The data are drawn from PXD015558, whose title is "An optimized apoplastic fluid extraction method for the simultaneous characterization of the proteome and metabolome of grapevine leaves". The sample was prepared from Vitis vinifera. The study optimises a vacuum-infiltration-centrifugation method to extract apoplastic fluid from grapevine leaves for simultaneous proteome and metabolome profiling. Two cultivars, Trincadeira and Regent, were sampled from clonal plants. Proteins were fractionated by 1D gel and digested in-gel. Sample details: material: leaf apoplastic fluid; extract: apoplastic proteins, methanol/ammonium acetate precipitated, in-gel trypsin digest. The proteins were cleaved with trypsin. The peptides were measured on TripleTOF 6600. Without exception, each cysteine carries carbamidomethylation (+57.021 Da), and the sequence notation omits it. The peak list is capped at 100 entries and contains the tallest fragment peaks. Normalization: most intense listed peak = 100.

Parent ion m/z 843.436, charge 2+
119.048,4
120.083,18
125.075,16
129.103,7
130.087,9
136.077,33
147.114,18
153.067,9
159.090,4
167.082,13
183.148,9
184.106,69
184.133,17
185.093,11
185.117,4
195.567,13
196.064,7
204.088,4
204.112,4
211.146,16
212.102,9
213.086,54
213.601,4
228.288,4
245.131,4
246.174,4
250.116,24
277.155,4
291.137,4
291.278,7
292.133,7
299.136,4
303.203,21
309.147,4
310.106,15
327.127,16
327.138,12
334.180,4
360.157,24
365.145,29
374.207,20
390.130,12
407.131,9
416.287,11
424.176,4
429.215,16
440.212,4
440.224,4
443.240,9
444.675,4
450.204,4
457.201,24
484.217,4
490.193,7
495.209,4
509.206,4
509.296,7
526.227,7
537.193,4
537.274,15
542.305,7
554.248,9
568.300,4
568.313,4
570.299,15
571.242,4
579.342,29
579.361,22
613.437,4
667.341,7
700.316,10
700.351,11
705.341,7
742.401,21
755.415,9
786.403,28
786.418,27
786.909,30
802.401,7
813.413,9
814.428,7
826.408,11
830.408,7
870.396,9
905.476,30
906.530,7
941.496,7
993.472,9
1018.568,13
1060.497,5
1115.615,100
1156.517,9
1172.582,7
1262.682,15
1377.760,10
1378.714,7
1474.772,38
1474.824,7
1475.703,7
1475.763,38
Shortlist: {"NPPDFPIYYYLGVK": "99%"}
Elemental formula: C84H116N16O21 | Theoretical neutral mass: 1684.8501 Da | Bond coverage: 13 of 13 | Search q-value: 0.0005 | Order not fixed by the main ion series: none
Fragment matches:
- 120.08: F immonium
- 129.10: y1-H2O
- 130.09: y1-NH3
- 136.08: Y immonium
- 147.11: y1
- 184.11: a2
- 212.10: b2
- 246.17: y2
- 291.14: b3-H2O
- 292.13: b3-NH3
- 303.20: y3
- 309.15: b3
- 334.18: int. YLG
- 360.16: int. PDF
- 374.21: int. PIY
- 416.29: y4
- 424.18: b4
- 440.22: int. IYY
- 457.20: int. PPDF
- 490.19: int. YYY
- 537.27: int. PIYY
- 570.30: int. PDFPI
- 571.24: b5
- 579.34: y5
- 667.34: int. PPDFPI
- 742.40: y6
- 786.42: y13²⁺
- 786.91: y13²⁺ M+1
- 813.41: int. PIYYYL
- 814.43: int. PIYYYL M+1
- 905.48: y7
- 1018.57: y8
- 1115.62: y9
- 1262.68: y10
- 1377.76: y11
- 1474.77: y12
- 1475.76: y12 M+1